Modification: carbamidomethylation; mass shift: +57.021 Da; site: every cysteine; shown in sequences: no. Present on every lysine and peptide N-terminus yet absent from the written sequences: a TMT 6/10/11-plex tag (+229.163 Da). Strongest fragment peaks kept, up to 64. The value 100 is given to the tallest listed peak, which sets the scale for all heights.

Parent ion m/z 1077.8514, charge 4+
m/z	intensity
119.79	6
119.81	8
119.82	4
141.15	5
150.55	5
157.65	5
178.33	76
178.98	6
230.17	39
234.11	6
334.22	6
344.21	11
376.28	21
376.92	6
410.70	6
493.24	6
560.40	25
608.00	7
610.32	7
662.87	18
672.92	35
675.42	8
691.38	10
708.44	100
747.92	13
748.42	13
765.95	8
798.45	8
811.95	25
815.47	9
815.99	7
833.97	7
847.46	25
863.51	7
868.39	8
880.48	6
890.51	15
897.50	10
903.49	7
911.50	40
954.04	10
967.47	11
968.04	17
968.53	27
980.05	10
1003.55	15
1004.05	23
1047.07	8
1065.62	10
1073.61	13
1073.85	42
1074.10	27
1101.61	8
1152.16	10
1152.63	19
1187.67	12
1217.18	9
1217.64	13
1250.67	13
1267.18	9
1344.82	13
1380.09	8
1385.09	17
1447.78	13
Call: NHEEEVKGLQAQIASSGLTVEVDAPKSQDLAK
Confidence: 99%
Not ruled out: none
Modifications: only the fixed ones
Formula: C176[13C]16H319N45[15N]4O61
Calculated mass: 4307.3784 Da
Precursor error: -0.4 ppm
Explained intensity: 70%
Bond coverage: 22 of 31
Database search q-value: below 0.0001
Source protein: Keratin, type I cytoskeletal 18 (KRT18, P05783)
Location: 216-247
Order not shown by the fragments: H2-E3, S16-L18, T19-E21, P25-K26, S27-Q28, L30-A31
Fragment ions: 376.28 [y1]; 560.40 [y3]; 675.42 [y4]; 890.51 [y6]; 1344.82 [y8]; 672.92 [y8^2+]; 708.44 [y9^2+]; 765.95 [y10^2+]; 815.47 [y11^2+]; 980.05 [y14^2+]; 1152.16 [y18^2+]; 1187.67 [y19^2+]; 344.21 [b1]; 610.32 [b3]; 868.39 [b5]; 967.47 [b6]; 662.87 [b7^2+]; 691.38 [b8^2+]; 747.92 [b9^2+]; 811.95 [b10^2+]; 847.46 [b11^2+]; 911.50 [b12^2+]; 608.00 [b12^3+]; 968.04 [b13^2+]; 1003.55 [b14^2+]; 1047.07 [b15^2+]; 1217.18 [b19-18^2+]; 1217.64 [b19-17^2+]; 1267.18 [b20-17^2+]; 1073.61 [p-17^4+]; 230.17 [cleaved tag]; 748.42 [b9^2+ M+1]; 968.53 [b13^2+ M+1]; 1004.05 [b14^2+ M+1]; 1073.85 [p-17^4+ M+1]; 1074.10 [p-17^4+ M+2]

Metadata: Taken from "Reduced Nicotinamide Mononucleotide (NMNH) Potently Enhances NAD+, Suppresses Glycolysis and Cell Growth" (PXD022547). Species sampled: Homo sapiens. Proteins were proteolysed with trypsin. The instrument in this experiment was Orbitrap Fusion Lumos; ions were fragmented by HCD.